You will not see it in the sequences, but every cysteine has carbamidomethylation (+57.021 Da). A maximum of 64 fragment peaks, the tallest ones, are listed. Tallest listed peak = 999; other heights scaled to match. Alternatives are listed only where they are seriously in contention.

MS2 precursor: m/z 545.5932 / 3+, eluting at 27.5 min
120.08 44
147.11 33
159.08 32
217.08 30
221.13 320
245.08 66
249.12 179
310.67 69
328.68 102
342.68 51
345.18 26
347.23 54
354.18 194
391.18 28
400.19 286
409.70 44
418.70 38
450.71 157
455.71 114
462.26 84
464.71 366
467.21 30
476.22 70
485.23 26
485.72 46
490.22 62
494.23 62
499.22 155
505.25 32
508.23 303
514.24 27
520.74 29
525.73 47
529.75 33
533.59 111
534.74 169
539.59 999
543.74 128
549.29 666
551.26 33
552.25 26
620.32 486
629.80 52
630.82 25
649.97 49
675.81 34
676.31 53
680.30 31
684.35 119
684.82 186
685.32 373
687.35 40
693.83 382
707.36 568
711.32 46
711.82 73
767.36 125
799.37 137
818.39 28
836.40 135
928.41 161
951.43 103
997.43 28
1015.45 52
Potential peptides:
1. TFQHGLDESASDSLK, probability 99%
Modified residues: none
Formula: C69H107N19O27
Calculated mass: 1633.7584 Da
Error: -0.4 ppm
Intensity explained: 87%
Cleavages seen: 12 of 14
Residues whose order the peaks leave open: G5-L6, S13-L14
Annotated peaks: 120.08: Imm-F; 147.11: y1; 159.08: int. SA; 217.08: int. ES; 221.13: a2; 245.08: int. DE; 249.12: b2; 310.67: y6++; 342.68: b6++; 345.18: y7-H2O++; 347.23: y3; 354.18: y7++; 391.18: b7-H2O++; 400.19: b7++; 409.70: y8-H2O++; 418.70: y8++; 455.71: b8-H2O++; 462.26: y4; 464.71: b8++; 467.21: y9-H2O++; 476.22: y9++; 499.22: b9-H2O++; 508.23: b9++; 514.24: b4; 534.74: b10-H2O++; 539.59: precursor-H2O+++; 543.74: b10++; 549.29: y5; 620.32: y6; 629.80: y12++; 684.35: b6; 684.82: y13-H2O++; 685.32: y13-NH3++; 693.83: y13++; 707.36: y7; 767.36: y14++; 799.37: b7; 818.39: y8-H2O; 836.40: y8; 928.41: b8; 951.43: y9; 997.43: b9-H2O; 1015.45: b9

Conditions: Recorded for this sample: run type: standard. Note that fragmentation was by HCD. Sample: chemically synthesised peptides.